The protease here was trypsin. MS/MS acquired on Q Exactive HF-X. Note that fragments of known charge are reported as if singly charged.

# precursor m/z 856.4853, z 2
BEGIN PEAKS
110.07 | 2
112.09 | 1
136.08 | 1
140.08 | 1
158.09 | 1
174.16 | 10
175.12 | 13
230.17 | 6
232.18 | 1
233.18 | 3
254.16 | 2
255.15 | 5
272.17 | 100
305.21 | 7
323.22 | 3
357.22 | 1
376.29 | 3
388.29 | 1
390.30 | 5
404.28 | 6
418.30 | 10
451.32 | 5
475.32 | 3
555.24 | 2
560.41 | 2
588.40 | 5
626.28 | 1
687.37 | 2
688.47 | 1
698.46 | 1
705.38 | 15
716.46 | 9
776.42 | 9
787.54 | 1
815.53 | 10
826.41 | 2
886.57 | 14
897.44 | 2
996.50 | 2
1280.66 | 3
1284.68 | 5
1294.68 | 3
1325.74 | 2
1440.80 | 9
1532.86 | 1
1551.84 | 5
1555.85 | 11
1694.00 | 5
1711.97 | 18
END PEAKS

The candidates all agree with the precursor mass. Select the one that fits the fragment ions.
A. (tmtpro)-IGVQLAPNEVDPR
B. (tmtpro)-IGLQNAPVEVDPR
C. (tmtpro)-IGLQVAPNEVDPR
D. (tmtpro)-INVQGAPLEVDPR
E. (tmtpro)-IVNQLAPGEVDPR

C = (tmtpro)-IGLQVAPNEVDPR. In terms of matched b and y ions, the counts are 10 for A, 9 for B, 13 for C, 5 for D and 5 for E.

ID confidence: secure, 99%
Peaks accounted for:
- 272.17: y2
- 1711.97: parent
- 886.57: b6
- 175.12: y1
- 418.30: b1
- 815.53: b5
- 716.46: b4
- 1440.80: b11
- 305.21: intact tag
- 390.30: a1
- 588.40: b3
- 255.15: y2-NH3
- 475.32: b2
- 1294.68: y12
- 826.41: y7
- 555.24: internal-PNEVD
- 254.16: y2-H2O
- 560.41: a3
- 996.50: y9
- 897.44: y8
- 158.09: y1-NH3
- 698.46: b4-H2O
- 787.54: a5
- 688.47: a4
- 112.09: imm. R-NH3